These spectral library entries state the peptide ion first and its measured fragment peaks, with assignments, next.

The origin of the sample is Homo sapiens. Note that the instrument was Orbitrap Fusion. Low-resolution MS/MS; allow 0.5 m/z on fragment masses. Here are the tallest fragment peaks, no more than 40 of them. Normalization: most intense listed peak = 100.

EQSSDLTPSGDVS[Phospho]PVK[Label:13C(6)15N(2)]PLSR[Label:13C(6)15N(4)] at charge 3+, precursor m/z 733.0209
173.05	17	b(3)^2+
180.98	19	?
183.08	18	?
185.08	54	y(1)
201.09	37	?
215.20	18	?
240.04	31	b(2)-H2O
258.10	21	b(2)
290.09	17	?
327.09	23	b(3)-H2O
364.14	19	?
482.26	56	y(4)
491.86	21	?
588.71	23	?
618.32	18	y(5)
620.62	32	?
621.50	22	?
628.33	17	?
634.30	98	?
635.32	43	?
661.17	18	?
669.98	100	y(13)-H3PO4^2+ or y(12)^2+
670.96	25	?
718.77	27	y(13)^2+
720.61	41	y(14)-H3PO4^2+
729.42	21	?
749.33	18	?
776.87	21	y(15)-H3PO4^2+
814.45	40	y(7)
840.42	21	b(8)-H2O
921.48	29	y(18)-H3PO4^2+
922.39	19	?
933.37	23	?
945.44	17	b(9)
982.53	20	y(9)-H3PO4
1023.42	22	?
1039.56	29	?
1103.51	31	?
1253.52	23	?
1338.68	22	y(13)-H3PO4
Confidence: confident, 98%